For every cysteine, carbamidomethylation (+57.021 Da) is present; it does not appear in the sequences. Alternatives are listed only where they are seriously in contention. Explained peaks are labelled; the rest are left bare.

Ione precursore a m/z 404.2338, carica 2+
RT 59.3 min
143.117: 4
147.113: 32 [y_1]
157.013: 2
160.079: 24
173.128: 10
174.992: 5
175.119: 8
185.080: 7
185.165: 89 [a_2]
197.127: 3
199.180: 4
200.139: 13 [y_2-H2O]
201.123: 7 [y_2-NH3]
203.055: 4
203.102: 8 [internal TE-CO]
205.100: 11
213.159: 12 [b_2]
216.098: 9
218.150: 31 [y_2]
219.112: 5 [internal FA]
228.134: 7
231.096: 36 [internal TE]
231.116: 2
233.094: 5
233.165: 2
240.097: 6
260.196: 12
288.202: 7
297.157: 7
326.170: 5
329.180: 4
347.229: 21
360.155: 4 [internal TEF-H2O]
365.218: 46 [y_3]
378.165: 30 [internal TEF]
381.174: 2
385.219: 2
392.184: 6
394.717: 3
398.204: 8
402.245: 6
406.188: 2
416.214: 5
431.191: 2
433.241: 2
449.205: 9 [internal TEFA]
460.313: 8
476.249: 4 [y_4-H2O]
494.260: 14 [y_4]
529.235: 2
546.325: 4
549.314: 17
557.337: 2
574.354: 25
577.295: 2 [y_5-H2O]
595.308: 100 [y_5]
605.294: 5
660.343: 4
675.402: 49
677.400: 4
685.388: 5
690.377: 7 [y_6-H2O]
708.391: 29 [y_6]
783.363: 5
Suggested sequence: VITEFAK (0.99)
Mods: none; Formula: C38H62N8O11; Matched intensity: 59%; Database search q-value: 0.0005; Organism: Bdellovibrio bacteriovorus; Measured neutral mass: 806.453 Da

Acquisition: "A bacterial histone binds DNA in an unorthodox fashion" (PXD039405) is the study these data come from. The proteins had been digested by trypsin. The spectra were recorded with HCD fragmentation.